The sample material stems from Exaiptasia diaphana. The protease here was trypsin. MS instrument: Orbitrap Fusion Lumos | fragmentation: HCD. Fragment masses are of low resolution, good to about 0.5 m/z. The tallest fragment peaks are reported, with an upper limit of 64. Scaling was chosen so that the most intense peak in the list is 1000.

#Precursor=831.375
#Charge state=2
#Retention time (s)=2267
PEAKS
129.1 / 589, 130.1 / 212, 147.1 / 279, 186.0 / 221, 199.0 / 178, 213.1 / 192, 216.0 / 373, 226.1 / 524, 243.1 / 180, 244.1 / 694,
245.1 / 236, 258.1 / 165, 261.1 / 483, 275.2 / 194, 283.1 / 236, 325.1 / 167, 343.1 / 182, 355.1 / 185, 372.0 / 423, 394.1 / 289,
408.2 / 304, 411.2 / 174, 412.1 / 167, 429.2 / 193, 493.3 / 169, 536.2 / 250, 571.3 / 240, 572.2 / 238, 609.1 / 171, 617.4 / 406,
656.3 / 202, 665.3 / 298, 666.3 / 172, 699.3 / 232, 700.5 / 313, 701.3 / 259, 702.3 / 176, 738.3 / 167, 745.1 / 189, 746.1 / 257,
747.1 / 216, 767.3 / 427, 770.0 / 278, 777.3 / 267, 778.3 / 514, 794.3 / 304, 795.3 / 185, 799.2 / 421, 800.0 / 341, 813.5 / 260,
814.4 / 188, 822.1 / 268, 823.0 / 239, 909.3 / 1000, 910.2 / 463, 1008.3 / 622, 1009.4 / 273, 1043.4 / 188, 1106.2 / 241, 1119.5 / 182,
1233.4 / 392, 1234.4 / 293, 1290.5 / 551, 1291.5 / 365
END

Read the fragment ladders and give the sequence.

The neutral mass calculated from the precursor m/z 831.375 and charge 2+ is 1660.735 Da.

y series from the C-terminal end, starting value H2O + H+ (19.018):
y1 147.1: +128.1 = K/Q
y2 261.1: +114.0 = N
y3 408.2: +147.1 = F
y4 536.2: +128.0 = K/Q
y5 665.3: +129.1 = E
y6 794.3: +129.0 = E
y7 909.3: +115.0 = D
y8 1008.3: +99.0 = V
y10 1233.4: +225.1 = a gap that could be K/Q + P
y11 1290.5: +57.1 = G
From the final y ion to the full peptide (MH+): 371.2 = an open gap

b ions in order from the N-terminus, measured from a proton (1.007):
b2 244.1: +243.1 = a gap that could be D + K/Q, or E + N, or G + W, or R + S
b3 372.0: +127.9 = K/Q
b4 429.2: +57.2 = G

Result: <243.1>(K/Q)G<225.1>VDEE(K/Q)FN(K/Q), incomplete where a mass is shown.

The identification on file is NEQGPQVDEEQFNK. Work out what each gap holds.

NE weighs 243.086, for the gap of 243.1.
PQ weighs 225.111, for the gap of 225.1.
Calculated mass 1660.733 Da; observed 1660.735 Da.

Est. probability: 0.99
Fragment annotation: 129.1 = y1-H2O; 147.1 = y1; 216.0 = a2; 226.1 = b2-H2O; 243.1 = y2-H2O; 244.1 = b2; 261.1 = y2; 355.1 = b3-NH3; 372.0 = b3; 408.2 = y3; 411.2 = b4-H2O; 429.2 = b4; 536.2 = y4; 617.4 = y10^2; 665.3 = y5; 777.3 = y6-NH3; 794.3 = y6; 795.3 = y6 isotope; 822.1 = precursor-H2O^2; 909.3 = y7; 910.2 = y7 isotope; 1008.3 = y8; 1009.4 = y8 isotope; 1119.5 = y9-NH3; 1233.4 = y10; 1234.4 = y10 isotope; 1290.5 = y11; 1291.5 = y11 isotope